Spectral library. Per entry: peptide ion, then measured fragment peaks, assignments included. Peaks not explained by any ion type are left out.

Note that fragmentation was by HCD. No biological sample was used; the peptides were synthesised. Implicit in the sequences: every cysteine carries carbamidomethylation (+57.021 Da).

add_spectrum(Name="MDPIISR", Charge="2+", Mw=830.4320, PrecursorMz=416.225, mzs=[104.052, 175.119, 219.080, 247.074, 293.189, 326.172, 375.235, 488.319, 585.371, 700.396], intensities=[10, 6, 13, 16, 100, 11, 26, 13, 43, 7], annotation=["immonium M", "y1", "a2", "b2", "y5++", "int DPI", "y3", "y4", "y5", "y6"])
Probability correct: 98%

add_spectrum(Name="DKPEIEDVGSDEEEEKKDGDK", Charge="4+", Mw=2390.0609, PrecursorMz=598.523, mzs=[102.055, 129.102, 130.086, 147.113, 187.108, 203.066, 215.104, 217.081, 226.119, 227.066, 227.102, 242.077, 244.129, 245.077, 259.092, 260.089, 319.161, 340.187, 358.161, 389.129, 434.188, 469.232, 470.226, 530.250, 539.258, 544.273, 555.316, 562.285, 566.283, 583.309, 594.772, 603.777, 652.288, 661.289, 690.380, 695.802, 696.301, 704.809, 712.355, 724.312, 733.318, 782.851, 809.368, 819.420, 827.377, 831.364, 840.368, 930.454, 948.463, 1059.499, 1077.507, 1206.544], intensities=[14, 41, 9, 17, 20, 6, 6, 5, 23, 7, 35, 12, 12, 18, 6, 8, 25, 22, 6, 5, 18, 11, 24, 7, 9, 7, 9, 16, 9, 25, 15, 18, 5, 22, 15, 5, 6, 20, 10, 33, 100, 10, 7, 9, 67, 5, 10, 5, 15, 5, 10, 5], annotation=["immonium E", "y1-H2O", "y1-NH3", "y1", "int DV-CO", "int SD", "int DV", "int ED-CO", "b2-H2O", "int ED-H2O", "b2-NH3", "int GSD-H2O", "b2", "int ED", "int EE", "int GSD", "y3", "int PEI", "int IED", "int GSDE", "y4", "int PEIE", "b4", "y9-H2O++", "y9++", "y5-H2O", "a5", "y5", "b5-NH3", "b5", "y10-H2O++", "y10++", "y11-H2O++", "y11++", "y6", "y12-H2O++", "y12-NH3++", "y12++", "b6", "y13-H2O++", "y13++", "y14++", "b7-H2O", "y7", "b7", "y15-H2O++", "y15++", "y8-H2O", "y8", "y9-H2O", "y9", "y10"])
Probability correct: 99%

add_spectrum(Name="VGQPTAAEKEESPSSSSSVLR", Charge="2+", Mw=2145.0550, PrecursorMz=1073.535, mzs=[101.070, 175.118, 285.155, 341.182, 470.225, 598.317, 832.410, 919.483, 922.463, 931.462, 986.489, 986.982, 1006.522, 1011.525, 1024.008, 1064.527, 1135.556, 1140.569, 1264.594, 1392.695, 1521.736, 1592.765], intensities=[12, 10, 13, 10, 10, 7, 6, 37, 11, 100, 6, 10, 29, 9, 13, 23, 21, 8, 43, 26, 17, 23], annotation=["immonium Q", "y1", "b3", "int PTAA", "int PTAAE", "int PTAAEK", "y16++", "y9", "y18-H2O++", "y18++", "b20++", "y19-NH3++", "y10", "b10", "y20++", "precursor-H2O++", "y11", "b11", "y12", "y13", "y14", "y15"])
Probability correct: 99%

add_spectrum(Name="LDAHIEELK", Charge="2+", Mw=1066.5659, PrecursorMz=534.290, mzs=[110.070, 129.102, 130.086, 147.112, 201.123, 229.117, 260.196, 384.717, 389.240, 420.235, 437.216, 477.747, 518.282, 525.288, 550.304, 631.369, 679.336, 768.434, 808.385, 839.462, 921.479], intensities=[4, 18, 10, 34, 15, 15, 49, 33, 9, 100, 9, 26, 14, 38, 10, 35, 13, 15, 64, 22, 27], annotation=["immonium H", "y1-H2O", "y1-NH3", "y1", "a2", "b2", "y2", "y6++", "y3", "y7++", "b4", "y8++", "y4", "precursor-H2O++", "b5", "y5", "b6", "y6", "b7", "y7", "b8"])
Probability correct: 99%